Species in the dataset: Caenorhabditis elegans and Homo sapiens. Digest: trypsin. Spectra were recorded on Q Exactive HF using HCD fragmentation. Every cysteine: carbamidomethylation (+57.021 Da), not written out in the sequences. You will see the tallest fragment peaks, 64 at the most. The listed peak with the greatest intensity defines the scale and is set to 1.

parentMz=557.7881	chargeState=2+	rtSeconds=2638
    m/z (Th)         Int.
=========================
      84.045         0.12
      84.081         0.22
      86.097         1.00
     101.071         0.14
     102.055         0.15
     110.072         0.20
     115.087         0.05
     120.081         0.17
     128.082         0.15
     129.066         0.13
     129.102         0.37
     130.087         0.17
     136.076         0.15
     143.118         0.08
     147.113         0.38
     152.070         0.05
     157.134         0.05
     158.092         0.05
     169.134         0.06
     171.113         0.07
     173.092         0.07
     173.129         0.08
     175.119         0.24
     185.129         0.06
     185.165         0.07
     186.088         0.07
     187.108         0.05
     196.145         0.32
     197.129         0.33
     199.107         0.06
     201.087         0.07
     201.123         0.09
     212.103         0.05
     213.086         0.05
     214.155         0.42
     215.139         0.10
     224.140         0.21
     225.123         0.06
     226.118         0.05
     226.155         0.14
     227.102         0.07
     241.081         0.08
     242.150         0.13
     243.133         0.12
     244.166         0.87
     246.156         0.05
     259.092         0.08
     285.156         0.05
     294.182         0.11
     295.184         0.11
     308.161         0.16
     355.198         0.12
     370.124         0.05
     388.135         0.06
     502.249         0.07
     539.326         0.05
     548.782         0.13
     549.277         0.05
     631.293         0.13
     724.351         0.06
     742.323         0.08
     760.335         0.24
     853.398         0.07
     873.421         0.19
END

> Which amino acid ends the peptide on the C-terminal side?
Lysine, i.e. K.

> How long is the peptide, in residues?
Its length is 9 residues.

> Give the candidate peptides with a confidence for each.
QIIEEEEPK - firm

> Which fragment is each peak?
- y1 +K, 147.113
- y2 +P, 244.166
- y4 +EE, 502.249
- y5 +E, 631.293
- y6 +E, 760.335
- y7 +I, 873.421
- b2 +QI, 242.150
- y1-H2O, 129.102
- y1-NH3, 130.087
- y2-H2O, 226.155
- y3-H2O, 355.198
- y6-H2O, 742.323
- b2-H2O, 224.140
- b2-NH3, 225.123
- b6-H2O, 724.351
- b7-H2O, 853.398
- a1, 101.071
- a2, 214.155
- prec-H2O^2, 548.782
- prec-NH3^2, 549.277
- internal-EP-CO, 199.107
- internal-IE-CO, 215.139
- internal-EP, 227.102
- internal-EE-H2O, 241.081
- internal-IE, 243.133
- internal-EE, 259.092
- internal-EEE-H2O, 370.124
- internal-EEE, 388.135
- E-H2O immonium, 84.045
- K-NH3 immonium, 84.081
- L/I immonium, 86.097
- E immonium, 102.055

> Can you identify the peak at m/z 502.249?
Ion: y4. m/z: 502.249. Corresponds to the last 4 residues (EEPK), charge 1+.

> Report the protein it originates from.
Beta-lactamase-related domain-containing protein (lact-3, Q21569, Caenorhabditis elegans), residues 173 to 181.

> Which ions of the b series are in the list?
b2.

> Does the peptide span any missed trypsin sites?
It has none.